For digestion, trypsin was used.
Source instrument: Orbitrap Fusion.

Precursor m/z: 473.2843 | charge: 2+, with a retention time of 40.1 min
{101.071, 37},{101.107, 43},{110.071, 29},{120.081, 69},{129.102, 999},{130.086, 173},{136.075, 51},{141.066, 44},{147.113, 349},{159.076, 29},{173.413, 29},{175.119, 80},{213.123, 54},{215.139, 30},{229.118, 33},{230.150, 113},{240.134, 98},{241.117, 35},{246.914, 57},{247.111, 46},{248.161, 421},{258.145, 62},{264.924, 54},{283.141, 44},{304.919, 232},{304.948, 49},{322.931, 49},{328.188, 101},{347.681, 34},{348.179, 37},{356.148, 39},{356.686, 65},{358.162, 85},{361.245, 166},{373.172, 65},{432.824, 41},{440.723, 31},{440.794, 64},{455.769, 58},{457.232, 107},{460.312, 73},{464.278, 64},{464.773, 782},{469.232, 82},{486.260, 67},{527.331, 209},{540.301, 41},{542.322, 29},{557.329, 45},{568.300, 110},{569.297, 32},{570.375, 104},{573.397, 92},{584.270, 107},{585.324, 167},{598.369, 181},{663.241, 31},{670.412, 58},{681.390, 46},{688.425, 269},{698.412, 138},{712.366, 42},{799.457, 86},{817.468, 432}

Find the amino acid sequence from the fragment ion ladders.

The precursor has m/z 473.2843 and charge 2+, which gives a neutral mass of 944.554 Da.

Here is the y series, read from the C-terminus and starting from water plus a proton (19.018):
y1 147.113: +128.095 = K
y2 248.161: +101.048 = T
y3 361.245: +113.084 = L/I
y4 460.312: +99.067 = V
y5 573.397: +113.085 = L/I
y6 688.425: +115.028 = D
y7 817.468: +129.043 = E
Step from the last y ion to MH+: 128.09 = K

b series | from N-terminus | start H+ (1.007):
b2 258.145: +257.138 = tentatively E + K, or R + T, order unknown
b3 373.172: +115.027 = D
b4 486.260: +113.088 = L/I
b5 585.324: +99.064 = V
b6 698.412: +113.088 = L/I
b7 799.457: +101.045 = T
The last b ion falls 128.09 short of MH+ minus water, which corresponds to K

The peptide assignment is KEDIVITK, for which the calculated mass is 944.554 Da. These steps cannot tell L from I.

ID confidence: near certain
Ion assignments:
mz,ion
129.102,y1-H2O
464.773,precursor-NH3++
817.468,y7
248.161,y2
147.113,y1
688.425,y6
130.086,y1-NH3
585.324,b5
361.245,y3
698.412,b6
230.150,a2
568.300,b5-NH3
457.232,EDIV internal
328.188,DIV internal
240.134,b2-H2O
573.397,y5
799.457,b7
358.162,EDI internal
469.232,b4-NH3
460.312,y4
486.260,b4
373.172,b3
464.278,precursor-H2O++
258.145,b2
670.412,y6-H2O
557.329,a5
101.107,a1
356.148,b3-NH3
241.117,b2-NH3
229.118,DI internal
215.139,IT internal